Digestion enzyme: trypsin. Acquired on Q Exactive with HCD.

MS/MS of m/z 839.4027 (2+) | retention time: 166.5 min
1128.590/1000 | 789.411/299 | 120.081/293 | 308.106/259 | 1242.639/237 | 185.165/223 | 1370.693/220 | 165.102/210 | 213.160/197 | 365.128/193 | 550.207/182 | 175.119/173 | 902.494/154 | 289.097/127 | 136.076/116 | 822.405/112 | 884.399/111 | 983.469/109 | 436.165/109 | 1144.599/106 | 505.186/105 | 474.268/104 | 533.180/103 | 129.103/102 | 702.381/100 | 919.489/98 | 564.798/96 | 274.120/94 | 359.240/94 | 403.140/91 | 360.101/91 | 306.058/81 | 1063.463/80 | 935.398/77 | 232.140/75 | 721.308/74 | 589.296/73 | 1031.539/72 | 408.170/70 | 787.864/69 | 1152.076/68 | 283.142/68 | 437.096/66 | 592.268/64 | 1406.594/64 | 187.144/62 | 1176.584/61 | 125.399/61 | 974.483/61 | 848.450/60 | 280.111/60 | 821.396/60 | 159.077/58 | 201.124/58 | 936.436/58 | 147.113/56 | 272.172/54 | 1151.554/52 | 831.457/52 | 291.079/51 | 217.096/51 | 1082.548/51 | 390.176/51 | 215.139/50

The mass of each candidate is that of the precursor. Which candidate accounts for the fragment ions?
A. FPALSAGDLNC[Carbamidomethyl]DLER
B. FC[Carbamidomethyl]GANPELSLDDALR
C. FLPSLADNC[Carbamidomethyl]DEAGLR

FC[Carbamidomethyl]GANPELSLDDALR, labeled B. Ion matches (b and y): 1 for A, 16 for B and 1 for C.

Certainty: 99%
Matched peaks: {"y1": 175.119, "y3": 359.240, "y4": 474.268, "y5": 589.296, "y6": 702.381, "y7": 789.411, "y8": 902.494, "y9": 1031.539, "y10": 1128.590, "y10++": 564.798, "y11": 1242.639, "y13": 1370.693, "b2": 308.106, "b3": 365.128, "b4": 436.165, "b5": 550.207, "b5-NH3": 533.180, "a2": 280.111, "a4": 408.170, "internal LS": 201.124, "internal ANP": 283.142, "internal C[Carbamidomethyl]GA": 289.097, "internal C[Carbamidomethyl]GAN": 403.140, "F immonium": 120.081}